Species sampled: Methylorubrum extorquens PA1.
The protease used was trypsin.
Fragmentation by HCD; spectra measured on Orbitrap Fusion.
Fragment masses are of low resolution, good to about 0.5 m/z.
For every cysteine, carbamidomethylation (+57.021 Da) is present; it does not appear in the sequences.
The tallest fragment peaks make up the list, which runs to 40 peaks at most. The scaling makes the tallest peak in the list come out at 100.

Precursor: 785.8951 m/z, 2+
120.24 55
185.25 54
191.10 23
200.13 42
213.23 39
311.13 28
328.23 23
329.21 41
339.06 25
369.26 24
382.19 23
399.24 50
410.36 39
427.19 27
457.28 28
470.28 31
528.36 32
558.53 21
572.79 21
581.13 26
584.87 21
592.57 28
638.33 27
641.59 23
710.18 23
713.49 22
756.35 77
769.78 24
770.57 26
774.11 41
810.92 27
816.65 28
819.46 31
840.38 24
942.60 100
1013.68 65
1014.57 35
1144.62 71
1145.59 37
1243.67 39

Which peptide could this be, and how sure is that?
GAAQVMAWDLAQGPR, probability 99%

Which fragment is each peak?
{"b3": 200.13, "b4-NH3": 311.13, "b4": 328.23, "y3": 329.21, "a5": 399.24, "b5": 427.19, "y4": 457.28, "y5": 528.36, "y10(2+)": 572.79, "y6": 641.59, "y7": 756.35, "y8": 942.60, "y9": 1013.68, "y9+i": 1014.57, "y10": 1144.62, "y10+i": 1145.59, "y11": 1243.67}

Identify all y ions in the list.
y3, y4, y5, y6, y7, y8, y9, y10 and y11.

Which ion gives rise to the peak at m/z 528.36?
Ion: y5. m/z: 528.36. Corresponds to the last 5 residues (AQGPR), charge 1+.

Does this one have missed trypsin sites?
No missed cleavages.